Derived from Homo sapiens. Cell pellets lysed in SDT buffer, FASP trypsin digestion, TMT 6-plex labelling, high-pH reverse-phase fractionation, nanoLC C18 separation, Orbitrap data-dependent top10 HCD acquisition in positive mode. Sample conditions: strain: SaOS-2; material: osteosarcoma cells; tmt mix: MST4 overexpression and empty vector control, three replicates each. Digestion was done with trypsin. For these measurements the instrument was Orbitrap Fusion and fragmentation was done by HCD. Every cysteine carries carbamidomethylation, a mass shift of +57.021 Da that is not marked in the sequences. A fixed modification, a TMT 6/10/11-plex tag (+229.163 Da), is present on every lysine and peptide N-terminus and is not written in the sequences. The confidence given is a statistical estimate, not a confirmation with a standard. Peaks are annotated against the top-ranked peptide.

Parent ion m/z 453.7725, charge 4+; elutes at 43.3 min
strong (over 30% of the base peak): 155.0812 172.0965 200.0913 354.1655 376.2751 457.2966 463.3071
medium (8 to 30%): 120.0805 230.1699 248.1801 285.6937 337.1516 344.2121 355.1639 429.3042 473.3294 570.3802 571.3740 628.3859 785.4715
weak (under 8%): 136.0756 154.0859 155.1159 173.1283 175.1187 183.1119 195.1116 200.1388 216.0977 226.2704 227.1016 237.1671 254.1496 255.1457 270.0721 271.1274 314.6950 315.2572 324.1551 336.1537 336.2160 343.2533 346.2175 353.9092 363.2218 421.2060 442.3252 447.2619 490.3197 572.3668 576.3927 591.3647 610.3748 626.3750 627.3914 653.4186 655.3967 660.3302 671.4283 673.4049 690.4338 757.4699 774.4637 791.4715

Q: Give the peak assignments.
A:
y1	376.2751
y2	473.3294
y2 2+	237.1671
y3	570.3802
y3 2+	285.6937
b1	343.2533
b2	442.3252
b4	628.3859
b4-H2O	610.3748
a1	315.2572
int. PPE	324.1551
int. PPPE	421.2060
intact tag	230.1699

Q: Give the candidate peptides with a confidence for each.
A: LVEGPPPPPEPPK (secure)

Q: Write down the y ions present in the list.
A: y1, y2 and y3.

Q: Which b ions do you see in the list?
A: b1, b2 and b4.

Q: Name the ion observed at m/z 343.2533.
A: mz=343.2533; ion=b1; description=the first residue (L), charge 1+

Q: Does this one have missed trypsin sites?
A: Count: 0.